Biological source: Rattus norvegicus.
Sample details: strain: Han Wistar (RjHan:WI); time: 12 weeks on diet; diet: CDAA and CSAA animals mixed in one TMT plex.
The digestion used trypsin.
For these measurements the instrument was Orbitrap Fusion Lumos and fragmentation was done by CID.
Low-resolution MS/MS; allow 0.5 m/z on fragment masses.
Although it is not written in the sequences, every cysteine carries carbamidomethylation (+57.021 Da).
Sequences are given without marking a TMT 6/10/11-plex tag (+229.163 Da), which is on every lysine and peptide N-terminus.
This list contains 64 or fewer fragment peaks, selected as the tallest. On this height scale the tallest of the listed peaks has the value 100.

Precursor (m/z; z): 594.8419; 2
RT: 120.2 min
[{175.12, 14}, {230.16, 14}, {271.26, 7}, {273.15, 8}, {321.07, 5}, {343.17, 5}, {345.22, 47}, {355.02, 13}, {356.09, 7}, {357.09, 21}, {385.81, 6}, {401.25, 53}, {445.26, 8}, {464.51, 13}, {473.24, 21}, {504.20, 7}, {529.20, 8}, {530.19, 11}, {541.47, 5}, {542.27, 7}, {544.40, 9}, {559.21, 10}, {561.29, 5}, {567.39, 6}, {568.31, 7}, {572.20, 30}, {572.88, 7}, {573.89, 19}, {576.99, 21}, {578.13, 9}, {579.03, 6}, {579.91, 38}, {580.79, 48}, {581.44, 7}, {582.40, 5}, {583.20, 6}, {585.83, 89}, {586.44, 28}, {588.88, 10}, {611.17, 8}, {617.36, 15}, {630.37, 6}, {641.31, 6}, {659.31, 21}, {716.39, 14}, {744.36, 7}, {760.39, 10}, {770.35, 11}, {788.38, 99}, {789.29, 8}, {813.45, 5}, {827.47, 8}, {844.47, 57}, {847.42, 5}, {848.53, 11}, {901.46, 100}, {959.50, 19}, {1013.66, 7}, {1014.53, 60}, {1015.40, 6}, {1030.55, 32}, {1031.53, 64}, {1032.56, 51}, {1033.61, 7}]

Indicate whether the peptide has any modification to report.
Modifications to report: none.

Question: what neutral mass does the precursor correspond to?
It comes to 1187.669 Da, via (m/z − 1.00728) × 2.

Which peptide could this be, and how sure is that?
DQVSELIR, 0.99

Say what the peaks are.
y1 (175.12), b1 (345.22), y3 (401.25), a2 (445.26), b2 (473.24), y4 (530.19), a3 (544.40), b3 (572.20), precursor-H2O++ (585.83), y5 (617.36), b4-H2O (641.31), b4 (659.31), y6 (716.39), a5 (760.39), b5-H2O (770.35), b5 (788.38), b5 M+1 (789.29), y7-NH3 (827.47), y7 (844.47), b6 (901.46), b7 (1014.53), b7 M+1 (1015.40)

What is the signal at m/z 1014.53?
You are looking at b7 at m/z 1014.53, which corresponds to the first 7 residues (DQVSELI), charge 1+.